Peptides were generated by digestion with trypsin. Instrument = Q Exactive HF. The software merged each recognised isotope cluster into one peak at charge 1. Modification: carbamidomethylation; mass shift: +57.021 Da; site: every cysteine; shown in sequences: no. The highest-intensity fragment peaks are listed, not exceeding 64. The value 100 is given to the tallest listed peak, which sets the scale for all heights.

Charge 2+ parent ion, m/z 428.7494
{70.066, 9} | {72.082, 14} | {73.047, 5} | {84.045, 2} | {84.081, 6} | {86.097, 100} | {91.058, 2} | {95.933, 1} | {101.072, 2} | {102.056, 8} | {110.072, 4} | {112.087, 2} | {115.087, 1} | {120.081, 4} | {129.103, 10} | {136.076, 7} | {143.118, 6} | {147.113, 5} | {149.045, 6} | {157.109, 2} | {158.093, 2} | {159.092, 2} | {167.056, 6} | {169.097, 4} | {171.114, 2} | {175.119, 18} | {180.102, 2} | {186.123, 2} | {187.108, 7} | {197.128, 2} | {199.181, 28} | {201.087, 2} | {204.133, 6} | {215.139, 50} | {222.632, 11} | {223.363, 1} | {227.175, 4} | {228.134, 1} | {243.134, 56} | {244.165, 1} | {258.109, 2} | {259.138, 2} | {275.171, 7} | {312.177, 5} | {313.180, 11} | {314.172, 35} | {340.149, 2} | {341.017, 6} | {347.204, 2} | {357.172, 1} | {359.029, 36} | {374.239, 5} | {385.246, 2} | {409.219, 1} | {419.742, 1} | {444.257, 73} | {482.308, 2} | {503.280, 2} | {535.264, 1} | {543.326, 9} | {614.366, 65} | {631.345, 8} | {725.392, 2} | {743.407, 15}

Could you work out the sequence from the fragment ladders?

The uncharged mass of the precursor at m/z 428.7494 (2+) is 855.484 Da.

The y series goes from the C-terminus, and its starting value is water plus a proton (19.018):
y1 175.119: +156.101 = R
y3 347.204: +172.085 = a gap, perhaps A + T
y4 444.257: +97.053 = P
y5 543.326: +99.069 = V
y6 614.366: +71.040 = A
y7 743.407: +129.041 = E
Step from the final y ion to the whole peptide (MH+): 113.08 = L/I

b series (read from the N-terminus; start 1.007, a proton):
b2 243.134: +242.127 = a gap, perhaps E + L/I, or K + N
b3 314.172: +71.038 = A

Together the steps give LEAVP[172.085]R, with each open stretch written as its mass. L = Leu or Ile.

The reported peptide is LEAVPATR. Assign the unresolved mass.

172.085 Da is AT, whose residues add up to 172.085.
Whole peptide: calculated 855.481 Da, measured 855.484.

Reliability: 0.99
Marked peaks: 70.066 -> immonium P | 72.082 -> immonium V | 84.045 -> immonium E-H2O | 86.097 -> immonium L/I | 102.056 -> immonium E | 112.087 -> immonium R-NH3 | 143.118 -> int(AV-CO) | 157.109 -> y1-H2O | 158.093 -> y1-NH3 | 169.097 -> int(PA) | 171.114 -> int(AV) | 175.119 -> y1 | 197.128 -> int(VP) | 201.087 -> int(EA) | 215.139 -> a2 | 222.632 -> y4^2 | 243.134 -> b2 | 259.138 -> y2-NH3 | 314.172 -> b3 | 347.204 -> y3 | 419.742 -> precursor-H2O^2 | 444.257 -> y4 | 543.326 -> y5 | 614.366 -> y6 | 725.392 -> y7-H2O | 743.407 -> y7